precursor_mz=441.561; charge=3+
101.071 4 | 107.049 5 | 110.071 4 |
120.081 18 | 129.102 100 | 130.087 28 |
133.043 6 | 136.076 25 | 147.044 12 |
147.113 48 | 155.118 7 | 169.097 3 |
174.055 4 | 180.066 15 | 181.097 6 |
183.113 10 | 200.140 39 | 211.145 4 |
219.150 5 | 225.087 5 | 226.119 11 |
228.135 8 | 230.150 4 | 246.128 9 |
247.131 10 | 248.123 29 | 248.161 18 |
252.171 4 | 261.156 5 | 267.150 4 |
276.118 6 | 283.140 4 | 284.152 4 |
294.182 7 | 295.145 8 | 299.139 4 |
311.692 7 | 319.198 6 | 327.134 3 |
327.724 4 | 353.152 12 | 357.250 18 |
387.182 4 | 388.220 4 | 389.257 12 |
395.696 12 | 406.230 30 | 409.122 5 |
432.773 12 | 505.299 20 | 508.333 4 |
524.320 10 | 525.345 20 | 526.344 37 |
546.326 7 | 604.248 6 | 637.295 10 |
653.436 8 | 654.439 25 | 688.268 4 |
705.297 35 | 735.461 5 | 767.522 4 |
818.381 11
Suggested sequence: TW[Dioxidation]RNDLVSATK (0.85); else anything else (0.15)
Mods: dioxidation on W2
Molecular formula: C56H91N17O20
Calculated mass: 1321.6626 Da
Backbone bonds with an ion: 6 of 10
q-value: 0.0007
From protein: Inter-alpha-trypsin inhibitor heavy chain H2 (Itih2, Q61703)
Position in protein: 357-367
Taxon: Mus musculus
Identified fragments: 147.11 -> y1 | 248.16 -> y2 | 319.20 -> y3 | 406.23 -> y4 | 505.30 -> y5 | 705.30 -> b5 | 353.15 -> b5²⁺ | 818.38 -> b6 | 129.10 -> y1-H2O | 130.09 -> y1-NH3 | 230.15 -> y2-H2O | 388.22 -> y4-H2O | 688.27 -> b5-NH3 | 604.25 -> internal-W[Dioxidation]RND

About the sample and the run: Origin (species): Mus musculus. The sample: material: blood plasma. Enzymatic digestion was performed using trypsin. Fragmentation = HCD.